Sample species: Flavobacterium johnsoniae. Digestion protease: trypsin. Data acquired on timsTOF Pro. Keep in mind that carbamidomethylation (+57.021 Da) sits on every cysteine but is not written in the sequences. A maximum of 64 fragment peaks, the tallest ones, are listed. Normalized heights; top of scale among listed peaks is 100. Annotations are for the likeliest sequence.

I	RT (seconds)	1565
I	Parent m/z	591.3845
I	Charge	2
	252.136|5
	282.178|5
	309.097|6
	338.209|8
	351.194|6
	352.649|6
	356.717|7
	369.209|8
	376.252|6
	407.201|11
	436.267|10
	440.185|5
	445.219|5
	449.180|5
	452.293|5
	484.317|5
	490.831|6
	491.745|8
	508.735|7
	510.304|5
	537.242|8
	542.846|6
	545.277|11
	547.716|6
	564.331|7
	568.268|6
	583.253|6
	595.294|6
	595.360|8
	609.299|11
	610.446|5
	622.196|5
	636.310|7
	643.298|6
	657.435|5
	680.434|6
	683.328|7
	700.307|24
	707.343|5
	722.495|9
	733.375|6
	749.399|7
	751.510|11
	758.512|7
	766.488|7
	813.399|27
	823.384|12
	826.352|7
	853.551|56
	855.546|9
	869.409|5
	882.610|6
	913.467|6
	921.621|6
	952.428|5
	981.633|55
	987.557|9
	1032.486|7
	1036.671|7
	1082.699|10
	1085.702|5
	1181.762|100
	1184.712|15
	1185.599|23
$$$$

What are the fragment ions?
1181.762 precursor
853.551 y8
981.633 y9
751.510 b7
1082.699 y10
921.621 b9
376.252 b7²⁺
657.435 y6

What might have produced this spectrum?
VTKPVLLAVNK (99%)

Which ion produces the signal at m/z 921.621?
The m/z 921.621 peak is b9, meaning the first 9 residues (VTKPVLLAV), charge 1+.

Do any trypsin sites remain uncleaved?
The peptide contains none.